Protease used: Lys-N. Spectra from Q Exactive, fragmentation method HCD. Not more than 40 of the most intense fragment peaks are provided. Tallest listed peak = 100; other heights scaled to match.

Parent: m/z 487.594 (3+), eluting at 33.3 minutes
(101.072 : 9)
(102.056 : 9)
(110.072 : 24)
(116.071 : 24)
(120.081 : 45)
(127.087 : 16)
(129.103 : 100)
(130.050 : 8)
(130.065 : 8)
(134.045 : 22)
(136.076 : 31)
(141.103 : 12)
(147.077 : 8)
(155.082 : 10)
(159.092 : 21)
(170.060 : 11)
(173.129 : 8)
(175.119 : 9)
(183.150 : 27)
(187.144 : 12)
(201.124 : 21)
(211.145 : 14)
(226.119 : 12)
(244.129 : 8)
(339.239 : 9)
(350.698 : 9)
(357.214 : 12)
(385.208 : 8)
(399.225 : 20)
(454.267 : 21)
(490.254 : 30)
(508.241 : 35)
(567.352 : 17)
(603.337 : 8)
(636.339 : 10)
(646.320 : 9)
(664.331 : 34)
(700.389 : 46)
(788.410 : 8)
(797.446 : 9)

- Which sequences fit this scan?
    KYTDVGPPIKDLD	secure, 99%

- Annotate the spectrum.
  134.045 [y1], 136.076 [immonium Y], 339.239 [internal PIK], 350.698 [y6²⁺], 357.214 [internal IKD], 399.225 [y7²⁺], 454.267 [internal PIKD], 490.254 [y4], 508.241 [b4], 567.352 [internal PIKDL], 603.337 [y5], 636.339 [a6], 646.320 [b6-H2O], 664.331 [b6], 700.389 [y6], 797.446 [y7]